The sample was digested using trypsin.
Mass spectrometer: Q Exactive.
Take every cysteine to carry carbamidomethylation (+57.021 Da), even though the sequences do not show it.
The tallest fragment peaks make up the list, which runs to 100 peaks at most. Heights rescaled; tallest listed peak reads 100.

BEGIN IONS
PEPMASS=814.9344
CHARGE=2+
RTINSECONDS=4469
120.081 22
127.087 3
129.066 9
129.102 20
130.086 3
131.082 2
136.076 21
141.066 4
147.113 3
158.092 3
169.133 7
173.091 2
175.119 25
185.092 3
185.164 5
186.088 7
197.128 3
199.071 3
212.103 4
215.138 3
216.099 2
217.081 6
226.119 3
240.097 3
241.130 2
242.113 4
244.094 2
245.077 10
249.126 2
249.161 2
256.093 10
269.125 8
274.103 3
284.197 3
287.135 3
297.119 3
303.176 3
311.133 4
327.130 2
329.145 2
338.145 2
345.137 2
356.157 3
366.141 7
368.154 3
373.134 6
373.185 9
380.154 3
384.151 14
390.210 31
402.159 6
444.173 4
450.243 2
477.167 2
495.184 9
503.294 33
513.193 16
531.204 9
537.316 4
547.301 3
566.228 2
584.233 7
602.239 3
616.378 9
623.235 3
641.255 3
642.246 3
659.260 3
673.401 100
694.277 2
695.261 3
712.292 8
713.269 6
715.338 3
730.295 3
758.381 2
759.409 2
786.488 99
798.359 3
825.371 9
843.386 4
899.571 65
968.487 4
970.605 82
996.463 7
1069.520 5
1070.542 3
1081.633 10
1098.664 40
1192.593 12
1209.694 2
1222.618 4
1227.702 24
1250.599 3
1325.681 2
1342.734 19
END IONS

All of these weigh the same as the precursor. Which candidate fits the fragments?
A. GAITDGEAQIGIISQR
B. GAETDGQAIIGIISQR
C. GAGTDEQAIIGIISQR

GAGTDEQAIIGIISQR (C).

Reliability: 0.99
Matched peaks: 175.119 (y1); 303.176 (y2); 390.210 (y3); 503.294 (y4); 616.378 (y5); 673.401 (y6); 786.488 (y7); 899.571 (y8); 970.605 (y9); 1098.664 (y10); 1227.702 (y11); 1342.734 (y12); 129.066 (b2); 186.088 (b3); 287.135 (b4); 402.159 (b5); 531.204 (b6); 659.260 (b7); 730.295 (b8); 843.386 (b9); 373.185 (y3-NH3); 1081.633 (y10-NH3); 1209.694 (y11-H2O); 269.125 (b4-H2O); 384.151 (b5-H2O); 513.193 (b6-H2O); 641.255 (b7-H2O); 712.292 (b8-H2O); 713.269 (b8-NH3); 825.371 (b9-H2O); 996.463 (b11-NH3); 158.092 (a3); 199.071 (int. TD-H2O); 216.099 (int. SQ); 217.081 (int. TD); 245.077 (int. DE); 256.093 (int. GTD-H2O); 274.103 (int. GTD); 284.197 (int. IIG); 311.133 (int. EQA-H2O); 329.145 (int. EQA); 373.134 (int. DEQ); 444.173 (int. DEQA)